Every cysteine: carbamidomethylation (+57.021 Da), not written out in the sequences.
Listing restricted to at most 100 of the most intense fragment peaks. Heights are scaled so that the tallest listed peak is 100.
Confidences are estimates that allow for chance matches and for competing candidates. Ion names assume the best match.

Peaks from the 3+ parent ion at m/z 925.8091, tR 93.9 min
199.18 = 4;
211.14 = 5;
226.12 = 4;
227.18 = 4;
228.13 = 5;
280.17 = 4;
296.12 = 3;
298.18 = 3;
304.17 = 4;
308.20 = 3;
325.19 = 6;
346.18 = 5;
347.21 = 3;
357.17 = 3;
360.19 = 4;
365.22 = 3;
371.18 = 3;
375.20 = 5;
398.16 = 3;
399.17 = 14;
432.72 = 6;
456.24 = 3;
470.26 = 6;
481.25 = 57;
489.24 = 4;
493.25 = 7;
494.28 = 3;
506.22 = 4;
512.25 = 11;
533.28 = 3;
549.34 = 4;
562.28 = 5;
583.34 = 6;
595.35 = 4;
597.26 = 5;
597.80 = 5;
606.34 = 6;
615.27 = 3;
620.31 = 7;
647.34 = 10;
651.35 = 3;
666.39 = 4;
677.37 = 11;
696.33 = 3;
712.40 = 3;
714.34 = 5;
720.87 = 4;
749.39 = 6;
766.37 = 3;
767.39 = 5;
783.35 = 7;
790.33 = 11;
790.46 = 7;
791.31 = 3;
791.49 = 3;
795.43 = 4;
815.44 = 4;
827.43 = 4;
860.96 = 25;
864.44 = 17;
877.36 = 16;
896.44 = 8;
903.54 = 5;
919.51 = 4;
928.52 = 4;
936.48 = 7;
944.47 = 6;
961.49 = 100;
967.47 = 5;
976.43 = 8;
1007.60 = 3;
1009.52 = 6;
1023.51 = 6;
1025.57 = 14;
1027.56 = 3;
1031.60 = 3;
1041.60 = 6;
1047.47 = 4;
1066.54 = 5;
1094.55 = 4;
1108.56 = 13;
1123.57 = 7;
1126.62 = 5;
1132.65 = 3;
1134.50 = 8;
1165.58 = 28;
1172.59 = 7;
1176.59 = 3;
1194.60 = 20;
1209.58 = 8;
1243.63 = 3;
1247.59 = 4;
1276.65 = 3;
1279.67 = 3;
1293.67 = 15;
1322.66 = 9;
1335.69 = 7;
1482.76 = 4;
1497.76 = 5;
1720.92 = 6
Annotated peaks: y5 (533.28) | y7 +FS (767.39) | y8 +P (864.44) | y8 2+ (432.72) | y9 +P (961.49) | y9 2+ (481.25) | y10 +F (1108.56) | y11 +G (1165.58) | y13 +GL (1335.69) | y14 +F (1482.76) | b2 +IL (227.18) | b4 +DN (456.24) | b6 +PL (666.39) | b9 +EGD (967.47) | b10 +V (1066.54) | b11 +G (1123.57) | b12 +A (1194.60) | b13 +V (1293.67) | b15 +FG (1497.76) | y9-NH3 (944.47) | y26-H2O 2+ (1322.66) | b12-H2O (1176.59) | b13-NH3 (1276.65) | a2 (199.18) | PL internal (211.14) | VGA internal (228.13) | VFG internal (304.17) | NPL internal (325.19) | GAVF internal (375.20)
Peptide candidates:
* ILDNPLEGDVGAVFGLGFPPFSGGPFR: very strong
Formula: C131H191N31O36; Calculated mass: 2774.4068 Da; Error: -0.5 ppm; Share of listed intensity explained: 47%; Backbone bonds with an ion: 16 of 26; Source protein: Trifunctional enzyme subunit alpha, mitochondrial (PSYICH_LOCUS4018, A0A9P0CMP8); Protein's organism: Psylliodes chrysocephalus; Stretches of unproven order: D3-N4, P5-L6, E7-D9, F21-S22, G23-R27
Another precursor seems to contribute: CAALILDASGLDAELYR, charge 2, m/z 925.97; its peaks: y5 (651.35) | y8 (936.48) | y9 (1023.51) | y10 (1094.55) | y11 (1209.58)

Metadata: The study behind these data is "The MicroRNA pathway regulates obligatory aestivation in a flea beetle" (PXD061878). The sample originates from Psylliodes chrysocephalus. Sample conditions: material: whole body, adult females (pool of 4). Proteins were cut into peptides with trypsin. MS instrument: Q Exactive | fragmentation: HCD.